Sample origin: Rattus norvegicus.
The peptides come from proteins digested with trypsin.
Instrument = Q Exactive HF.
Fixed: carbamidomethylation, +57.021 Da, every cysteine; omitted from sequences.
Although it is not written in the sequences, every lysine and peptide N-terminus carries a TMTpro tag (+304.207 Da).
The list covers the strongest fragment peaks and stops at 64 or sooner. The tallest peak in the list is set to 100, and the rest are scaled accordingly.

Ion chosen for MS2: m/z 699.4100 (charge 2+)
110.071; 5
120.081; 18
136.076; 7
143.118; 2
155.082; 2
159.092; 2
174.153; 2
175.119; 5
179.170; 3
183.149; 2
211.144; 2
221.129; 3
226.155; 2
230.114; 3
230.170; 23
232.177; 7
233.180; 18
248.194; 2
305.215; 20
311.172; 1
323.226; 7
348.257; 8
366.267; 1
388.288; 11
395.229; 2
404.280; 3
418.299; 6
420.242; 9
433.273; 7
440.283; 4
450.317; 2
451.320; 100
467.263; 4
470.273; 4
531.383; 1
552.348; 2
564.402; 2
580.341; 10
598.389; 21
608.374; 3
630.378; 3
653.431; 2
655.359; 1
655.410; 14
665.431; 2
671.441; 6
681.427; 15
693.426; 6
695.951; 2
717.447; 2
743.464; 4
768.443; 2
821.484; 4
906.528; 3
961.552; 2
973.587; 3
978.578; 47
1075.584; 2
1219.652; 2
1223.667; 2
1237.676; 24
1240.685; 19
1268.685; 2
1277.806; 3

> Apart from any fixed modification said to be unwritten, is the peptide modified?
No.

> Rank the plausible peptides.
* DPILYLFGR: 99%

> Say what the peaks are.
120.081,immonium F
136.076,immonium Y
175.119,y1
305.215,cleaved tag
420.242,b1
630.378,b3
655.359,y5
743.464,b4
768.443,y6
906.528,b5
961.552,y8-NH3
978.578,y8